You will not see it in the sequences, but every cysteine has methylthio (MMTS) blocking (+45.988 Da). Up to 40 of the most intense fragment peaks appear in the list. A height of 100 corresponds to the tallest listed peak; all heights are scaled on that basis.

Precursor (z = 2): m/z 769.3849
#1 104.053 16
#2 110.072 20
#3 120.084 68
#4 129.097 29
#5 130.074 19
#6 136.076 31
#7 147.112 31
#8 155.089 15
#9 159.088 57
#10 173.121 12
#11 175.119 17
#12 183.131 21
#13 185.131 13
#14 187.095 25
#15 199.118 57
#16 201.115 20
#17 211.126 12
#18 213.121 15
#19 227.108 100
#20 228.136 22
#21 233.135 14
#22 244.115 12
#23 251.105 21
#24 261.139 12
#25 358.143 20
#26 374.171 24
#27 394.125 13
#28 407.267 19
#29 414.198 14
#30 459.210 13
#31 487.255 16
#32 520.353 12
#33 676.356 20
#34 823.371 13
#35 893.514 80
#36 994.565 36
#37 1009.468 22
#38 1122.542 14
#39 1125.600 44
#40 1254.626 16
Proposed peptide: ADPEMTPFEIFLK
Confidence in the match: 99%
PTMs: none
Explained intensity: 39%
Cleavages seen: 8 of 12
Organism: Gallus gallus
Observed mass: 1536.755 Da
Residues whose order the peaks leave open: A1-D2, P7-E9, F11-L12
Fragment ions:
104.053 imm. M
120.084 imm. F
147.112 y1
358.143 internal PEM
374.171 internal PFE
407.267 y3
487.255 internal PFEI
520.353 y4
676.356 y11²⁺
893.514 y7
994.565 y8
1125.600 y9
1254.626 y10

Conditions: In terms of species, the sample is from Gallus gallus. enzyme=trypsin. Data were collected on Q Exactive.